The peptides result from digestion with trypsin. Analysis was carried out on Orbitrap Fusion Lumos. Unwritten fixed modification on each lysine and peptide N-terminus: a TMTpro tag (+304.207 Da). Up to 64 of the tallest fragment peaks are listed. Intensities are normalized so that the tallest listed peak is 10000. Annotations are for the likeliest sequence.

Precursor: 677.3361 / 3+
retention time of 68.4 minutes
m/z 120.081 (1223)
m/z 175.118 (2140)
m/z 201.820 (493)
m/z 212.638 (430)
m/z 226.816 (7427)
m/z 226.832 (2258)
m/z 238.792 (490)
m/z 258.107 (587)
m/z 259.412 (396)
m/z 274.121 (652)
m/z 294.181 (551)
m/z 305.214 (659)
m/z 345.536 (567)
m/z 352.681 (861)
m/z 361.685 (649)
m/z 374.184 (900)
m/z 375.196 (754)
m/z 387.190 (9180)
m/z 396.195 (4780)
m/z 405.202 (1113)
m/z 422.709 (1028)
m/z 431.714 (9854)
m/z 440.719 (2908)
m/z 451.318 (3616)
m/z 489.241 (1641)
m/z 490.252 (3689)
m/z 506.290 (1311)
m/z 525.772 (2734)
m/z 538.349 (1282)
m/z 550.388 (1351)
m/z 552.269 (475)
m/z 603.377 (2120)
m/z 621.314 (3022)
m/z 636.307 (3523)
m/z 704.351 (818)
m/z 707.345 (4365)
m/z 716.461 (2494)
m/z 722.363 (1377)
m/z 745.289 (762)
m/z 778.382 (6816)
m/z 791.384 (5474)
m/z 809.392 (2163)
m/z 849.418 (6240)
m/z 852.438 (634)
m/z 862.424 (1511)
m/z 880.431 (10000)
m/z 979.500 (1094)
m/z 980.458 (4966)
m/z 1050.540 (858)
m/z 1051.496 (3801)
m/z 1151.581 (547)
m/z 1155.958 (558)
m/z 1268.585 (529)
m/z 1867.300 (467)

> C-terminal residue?
R, arginine.

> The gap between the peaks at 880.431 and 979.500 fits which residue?
The difference is 99.069, which corresponds to valine (V), residue mass 99.068.

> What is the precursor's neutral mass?
2028.986 Da, calculated as (m/z − 1.00728) × 3.

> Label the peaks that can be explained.
175.118  y1 +R
375.196  y3 +AE
489.241  y4 +N
636.307  y5 +F
707.345  y6 +A
778.382  y7 +A
849.418  y8 +A
980.458  y9 +M
1051.496  y10 +A
506.290  b3 +GGS
621.314  b4 +D
722.363  b5 +T
809.392  b6 +S
880.431  b7 +A
979.500  b8 +V
1050.540  b9 +A
704.351  b5-H2O
791.384  b6-H2O
862.424  b7-H2O
852.438  a7
274.121  internal AMA
120.081  immonium F
305.214  cleaved tag

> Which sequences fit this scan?
GGSDTSAVAMAAAFNAER 99%

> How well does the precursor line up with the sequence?
The calculated m/z comes out at 677.3359, for an error of +0.3 ppm.

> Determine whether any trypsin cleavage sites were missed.
Missed sites: 0.

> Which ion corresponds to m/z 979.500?
Identity of m/z 979.500: b8 - the first 8 residues (GGSDTSAV), charge 1+.